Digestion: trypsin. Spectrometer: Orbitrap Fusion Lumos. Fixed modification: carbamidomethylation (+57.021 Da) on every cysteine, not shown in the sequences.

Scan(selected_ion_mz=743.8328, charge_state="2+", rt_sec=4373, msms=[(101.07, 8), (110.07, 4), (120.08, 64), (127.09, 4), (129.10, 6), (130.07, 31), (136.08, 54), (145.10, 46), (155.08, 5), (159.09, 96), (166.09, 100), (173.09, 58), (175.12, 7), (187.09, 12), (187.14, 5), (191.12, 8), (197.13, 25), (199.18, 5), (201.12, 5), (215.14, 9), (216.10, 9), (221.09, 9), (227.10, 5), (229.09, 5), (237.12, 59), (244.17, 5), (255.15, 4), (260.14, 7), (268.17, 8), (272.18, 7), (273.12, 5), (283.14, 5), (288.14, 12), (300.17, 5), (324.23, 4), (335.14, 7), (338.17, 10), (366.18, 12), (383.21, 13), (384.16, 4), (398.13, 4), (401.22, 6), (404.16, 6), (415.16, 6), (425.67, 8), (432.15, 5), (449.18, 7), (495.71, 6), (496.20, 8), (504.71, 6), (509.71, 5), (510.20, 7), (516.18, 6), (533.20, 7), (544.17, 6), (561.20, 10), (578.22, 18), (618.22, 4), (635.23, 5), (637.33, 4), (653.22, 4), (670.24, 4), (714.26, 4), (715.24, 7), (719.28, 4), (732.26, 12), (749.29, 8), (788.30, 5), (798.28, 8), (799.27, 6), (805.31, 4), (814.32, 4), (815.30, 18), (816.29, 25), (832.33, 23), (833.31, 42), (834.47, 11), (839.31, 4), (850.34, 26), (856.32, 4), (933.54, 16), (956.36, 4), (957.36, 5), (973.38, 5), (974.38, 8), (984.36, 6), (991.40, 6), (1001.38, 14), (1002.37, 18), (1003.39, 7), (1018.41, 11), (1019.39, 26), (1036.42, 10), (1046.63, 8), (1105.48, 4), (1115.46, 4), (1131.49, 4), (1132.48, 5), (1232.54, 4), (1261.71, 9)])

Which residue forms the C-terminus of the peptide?
The residue is phenylalanine (F).

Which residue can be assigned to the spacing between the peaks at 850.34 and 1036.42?
Gap 186.08: tryptophan (W), residue mass 186.08.

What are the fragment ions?
166.09: y1, 237.12: y2, 338.17: y3, 221.09: b2, 335.14: b3, 449.18: b4, 578.22: b5, 749.29: b7, 850.34: b8, 1036.42: b9, 432.15: b4-NH3, 561.20: b5-NH3, 618.22: b6-NH3, 732.26: b7-NH3, 832.33: b8-H2O, 833.31: b8-NH3, 1018.41: b9-H2O, 1019.39: b9-NH3, 1131.49: b10-H2O, 1132.48: b10-NH3, 1232.54: b11-H2O, 145.10: int TA-CO, 155.08: int TA-H2O, 173.09: int TA, 187.14: int LT-CO, 197.13: int LT-H2O, 215.14: int LT, 216.10: int NT, 229.09: int NN, 260.14: int TW-CO, 272.18: int WL-CO, 273.12: int GNT, 288.14: int TW, 300.17: int WL, 383.21: int TWL-H2O, 401.22: int TWL, 415.16: int GNNE, 120.08: imm. F, 136.08: imm. Y, 159.09: imm. W

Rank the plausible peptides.
YGNNEGNTWLTAF, 0.99

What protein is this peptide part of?
Alpha-2-macroglobulin (LOC113922167, A0A6J2D0A8), residues 1033 to 1045.

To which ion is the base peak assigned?
The peak at m/z 166.09 belongs to y1, i.e. the last residue (F), charge 1+.

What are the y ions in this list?
y1, y2 and y3.